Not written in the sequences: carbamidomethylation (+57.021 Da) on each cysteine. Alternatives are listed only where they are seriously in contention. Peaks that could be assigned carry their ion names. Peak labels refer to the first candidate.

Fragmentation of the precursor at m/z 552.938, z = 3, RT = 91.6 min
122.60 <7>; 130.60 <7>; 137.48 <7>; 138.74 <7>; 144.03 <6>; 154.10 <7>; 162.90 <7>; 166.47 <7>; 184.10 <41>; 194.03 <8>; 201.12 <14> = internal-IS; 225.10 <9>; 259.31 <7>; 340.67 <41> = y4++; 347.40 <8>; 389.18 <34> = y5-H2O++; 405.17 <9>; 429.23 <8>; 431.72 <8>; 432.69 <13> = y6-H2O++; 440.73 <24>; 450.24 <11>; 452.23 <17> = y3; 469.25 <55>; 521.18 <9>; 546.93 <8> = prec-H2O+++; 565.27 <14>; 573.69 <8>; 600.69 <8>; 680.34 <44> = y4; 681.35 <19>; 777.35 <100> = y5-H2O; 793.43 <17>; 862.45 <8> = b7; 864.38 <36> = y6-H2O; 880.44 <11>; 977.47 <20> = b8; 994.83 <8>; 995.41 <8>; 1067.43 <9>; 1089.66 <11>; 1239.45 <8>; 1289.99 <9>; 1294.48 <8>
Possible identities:
- DVRQYISDK(succ)NYR (prob. 90%)
PTMs: succinylation on K9
Calculated mass: 1655.7903 Da
Bonds covered: 3 of 11
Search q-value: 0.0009
Source protein: 1,3-beta-glucanosyltransferase GAS1 (GAS1, P22146)
Protein's organism: Saccharomyces cerevisiae
Measured neutral mass: 1655.792 Da
Order taken from the database: D1-S7, N10-R12

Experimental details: Taxonomy: Saccharomyces cerevisiae. Experimental condition: material: mitochondria (mitoplasts); genotype: wild type; extract: anti-succinyllysine enrichment. Proteolytic enzyme: trypsin. Measured on LTQ Orbitrap Elite (HCD).